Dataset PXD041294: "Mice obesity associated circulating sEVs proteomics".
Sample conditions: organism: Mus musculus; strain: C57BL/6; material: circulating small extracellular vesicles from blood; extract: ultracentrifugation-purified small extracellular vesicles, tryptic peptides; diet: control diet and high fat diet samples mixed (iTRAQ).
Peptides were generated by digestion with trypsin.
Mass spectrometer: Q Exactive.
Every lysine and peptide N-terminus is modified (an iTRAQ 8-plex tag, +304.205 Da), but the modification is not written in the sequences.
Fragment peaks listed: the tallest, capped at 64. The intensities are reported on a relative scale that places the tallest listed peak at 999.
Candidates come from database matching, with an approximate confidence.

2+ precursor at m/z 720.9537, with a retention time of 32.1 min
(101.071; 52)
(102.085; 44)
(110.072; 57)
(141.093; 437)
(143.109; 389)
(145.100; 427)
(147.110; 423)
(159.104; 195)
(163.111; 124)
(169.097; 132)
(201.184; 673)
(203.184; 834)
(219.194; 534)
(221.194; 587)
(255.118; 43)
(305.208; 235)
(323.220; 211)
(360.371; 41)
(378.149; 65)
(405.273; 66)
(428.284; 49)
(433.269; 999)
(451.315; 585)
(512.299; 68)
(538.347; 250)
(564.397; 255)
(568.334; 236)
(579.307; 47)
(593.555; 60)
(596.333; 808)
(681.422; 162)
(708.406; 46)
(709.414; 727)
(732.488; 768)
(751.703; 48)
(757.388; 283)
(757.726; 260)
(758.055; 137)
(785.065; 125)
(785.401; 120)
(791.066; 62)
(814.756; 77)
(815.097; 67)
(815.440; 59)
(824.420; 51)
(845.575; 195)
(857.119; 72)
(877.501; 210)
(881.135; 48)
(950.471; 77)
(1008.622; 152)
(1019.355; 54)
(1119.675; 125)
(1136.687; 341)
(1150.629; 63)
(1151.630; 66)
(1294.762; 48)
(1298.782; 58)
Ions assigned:
y1: 451.315
y2: 564.397
y4: 732.488
y5: 845.575
y6: 1008.622
b1: 433.269
b2: 596.333
b3: 709.414
b5: 877.501
b2-17: 579.307
a1: 405.273
a2: 568.334
a3: 681.422
Imm-Q: 101.071
whole tag: 305.208
Proposed sequence: QYLPALK (very likely)
Theoretical neutral mass: 1439.8962 Da; Precursor error: -2.3 ppm; Explained intensity: 41%; Cleavages seen: 5 of 6; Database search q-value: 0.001; Neutral mass: 1439.893 Da; Order taken from the database: P4-A5